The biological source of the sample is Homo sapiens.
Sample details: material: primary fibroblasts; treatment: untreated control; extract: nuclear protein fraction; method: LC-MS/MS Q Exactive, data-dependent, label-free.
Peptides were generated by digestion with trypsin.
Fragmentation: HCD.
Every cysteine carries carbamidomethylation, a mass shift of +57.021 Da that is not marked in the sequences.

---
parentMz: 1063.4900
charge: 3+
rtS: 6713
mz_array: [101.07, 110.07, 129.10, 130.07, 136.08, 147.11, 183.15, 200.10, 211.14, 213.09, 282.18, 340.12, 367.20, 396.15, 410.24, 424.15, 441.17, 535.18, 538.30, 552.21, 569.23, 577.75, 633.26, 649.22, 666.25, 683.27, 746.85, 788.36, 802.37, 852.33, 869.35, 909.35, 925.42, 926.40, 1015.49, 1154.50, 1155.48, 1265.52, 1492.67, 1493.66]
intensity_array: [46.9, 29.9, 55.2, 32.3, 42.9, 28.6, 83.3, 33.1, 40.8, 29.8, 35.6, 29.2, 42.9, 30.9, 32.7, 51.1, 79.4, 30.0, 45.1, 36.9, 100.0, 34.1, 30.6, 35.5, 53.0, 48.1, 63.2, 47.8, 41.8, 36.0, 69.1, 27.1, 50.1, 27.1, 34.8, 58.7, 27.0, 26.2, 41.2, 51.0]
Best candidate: QTNNQNWGSQPIAQQPLQGGDHSGNYGYK isolated at M+1
Confidence: 0.70
Other contenders: QTNNQNWGSQ[+0.9840]PIAQQPLQGGDHSGNYGYK (prob. 0.05)
Neutral mass: 3187.448 Da (M+1 peak)
What each peak is, taking the likeliest candidate: 147.11 (y1); 367.20 (y3); 788.36 (y7); 925.42 (y8); 1154.50 (y11); 577.75 (y11²⁺); 1492.67 (y14); 746.85 (y14²⁺); 1015.49 (y19²⁺); 129.10 (y1-H2O); 1265.52 (y12-NH3); 633.26 (y12-NH3²⁺); 802.37 (y15-NH3²⁺); 213.09 (b2-NH3); 441.17 (b4-NH3); 569.23 (b5-NH3); 683.27 (b6-NH3); 869.35 (b7-NH3); 101.07 (a1); 183.15 (int PI-CO); 200.10 (int AQ); 211.14 (int PI); 282.18 (int PIA); 340.12 (int DHS); 410.24 (int QPIA); 538.30 (int PIAQQ); 110.07 (imm. H); 136.08 (imm. Y); 1493.66 (y14 M+1)